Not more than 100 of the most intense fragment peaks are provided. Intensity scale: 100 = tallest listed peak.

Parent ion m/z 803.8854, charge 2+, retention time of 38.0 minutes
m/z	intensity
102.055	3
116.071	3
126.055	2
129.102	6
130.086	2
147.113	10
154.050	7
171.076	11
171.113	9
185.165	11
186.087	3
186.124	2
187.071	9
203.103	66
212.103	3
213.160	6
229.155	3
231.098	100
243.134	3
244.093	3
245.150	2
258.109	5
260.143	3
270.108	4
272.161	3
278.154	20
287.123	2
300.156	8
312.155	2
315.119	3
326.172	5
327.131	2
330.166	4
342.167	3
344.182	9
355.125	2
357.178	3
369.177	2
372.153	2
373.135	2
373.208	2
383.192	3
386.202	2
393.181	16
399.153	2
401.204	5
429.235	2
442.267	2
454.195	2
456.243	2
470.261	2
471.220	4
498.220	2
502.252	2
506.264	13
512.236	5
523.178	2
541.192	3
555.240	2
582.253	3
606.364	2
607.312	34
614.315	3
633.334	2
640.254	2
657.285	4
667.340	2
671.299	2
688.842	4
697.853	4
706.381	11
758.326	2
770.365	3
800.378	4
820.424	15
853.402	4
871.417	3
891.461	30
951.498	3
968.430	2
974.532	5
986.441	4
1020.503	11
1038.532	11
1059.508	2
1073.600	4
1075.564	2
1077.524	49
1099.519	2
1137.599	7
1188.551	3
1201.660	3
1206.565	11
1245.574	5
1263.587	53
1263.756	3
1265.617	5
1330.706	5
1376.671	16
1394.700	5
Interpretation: SE(me)LGEGEANVTLDMK (prob. 85%)
Molecular formula: C66H111N17O27S | Precursor error: +0.4 ppm | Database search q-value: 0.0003
Annotation: 102.055 (immonium E) | 129.102 (y1-H2O) | 130.086 (y1-NH3) | 147.113 (y1) | 171.113 (internal LG) | 186.087 (internal AN) | 187.071 (internal GE) | 203.103 (a2) | 231.098 (b2) | 244.093 (internal GEG) | 258.109 (internal GEA) | 260.143 (y2-H2O) | 278.154 (y2) | 300.156 (internal LGE) | 312.155 (internal TLD-H2O) | 326.172 (b3-H2O) | 330.166 (internal TLD) | 344.182 (b3) | 357.178 (internal LGEG) | 372.153 (internal GEAN) | 373.135 (internal GEGE) | 373.208 (a4) | 383.192 (b4-H2O) | 386.202 (internal ANVT) | 393.181 (y3) | 401.204 (b4) | 429.235 (internal VTLD) | 506.264 (y4) | 512.236 (b5-H2O) | 607.312 (y5) | 688.842 (y13++) | 706.381 (y6) | 820.424 (y7) | 891.461 (y8) | 1020.503 (y9) | 1059.508 (y10-H2O) | 1077.524 (y10) | 1188.551 (y11-H2O) | 1206.565 (y11) | 1245.574 (y12-H2O) | 1263.587 (y12) | 1376.671 (y13)

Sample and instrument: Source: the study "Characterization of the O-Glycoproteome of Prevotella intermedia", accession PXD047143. The analysed material came from Prevotella intermedia ATCC 25611 = DSM 20706. The sample: strain: ATCC 25611. Proteins were cut into peptides with trypsin. For these measurements the instrument was Orbitrap Fusion Lumos.